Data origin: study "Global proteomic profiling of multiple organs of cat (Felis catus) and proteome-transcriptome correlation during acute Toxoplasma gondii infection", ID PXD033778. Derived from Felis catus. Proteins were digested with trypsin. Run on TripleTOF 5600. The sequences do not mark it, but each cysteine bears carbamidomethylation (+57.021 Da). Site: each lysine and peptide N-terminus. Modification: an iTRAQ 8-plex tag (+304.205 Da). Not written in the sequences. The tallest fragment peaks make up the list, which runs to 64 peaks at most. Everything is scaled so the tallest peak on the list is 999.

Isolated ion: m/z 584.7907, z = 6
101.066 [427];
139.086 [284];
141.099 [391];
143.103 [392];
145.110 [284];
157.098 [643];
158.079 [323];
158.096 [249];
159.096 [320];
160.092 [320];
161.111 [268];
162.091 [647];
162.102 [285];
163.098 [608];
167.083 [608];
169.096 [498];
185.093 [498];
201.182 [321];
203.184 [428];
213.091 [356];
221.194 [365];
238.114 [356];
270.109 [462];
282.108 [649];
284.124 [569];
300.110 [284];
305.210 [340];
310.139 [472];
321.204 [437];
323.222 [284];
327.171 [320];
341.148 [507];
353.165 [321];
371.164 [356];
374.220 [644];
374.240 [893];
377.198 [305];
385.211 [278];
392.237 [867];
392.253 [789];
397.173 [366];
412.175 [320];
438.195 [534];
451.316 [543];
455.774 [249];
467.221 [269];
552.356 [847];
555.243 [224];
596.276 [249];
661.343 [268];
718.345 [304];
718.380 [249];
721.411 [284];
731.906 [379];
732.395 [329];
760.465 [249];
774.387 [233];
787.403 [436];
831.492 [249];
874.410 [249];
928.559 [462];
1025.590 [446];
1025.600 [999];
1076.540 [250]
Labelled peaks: 451.32 (y1); 552.36 (y2); 760.47 (y4); 831.49 (y5); 928.56 (y6); 1025.60 (y7); 731.91 (y11++); 661.34 (b4); 718.38 (b5); 455.77 (y6-H2O++); 787.40 (b6-H2O); 874.41 (b7-H2O); 305.21 (tag ion)
Match: SPGDGSSPSPADQPSAPSDPPDQPPAAHTK, strong
Modifications: only the fixed ones
Molecular formula: C135[13C]14H231N41[15N]2O54
Calculated mass: 3502.7062 Da
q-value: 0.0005
Source protein: Extended synaptotagmin 1 (ESYT1, A0ABI7ZPZ3)
Location: 4-33
Species: Felis catus
Observed mass: 3502.701 Da
Residues the ladder does not order: S1-D4, S6-D19, P20-Q23, A27-H28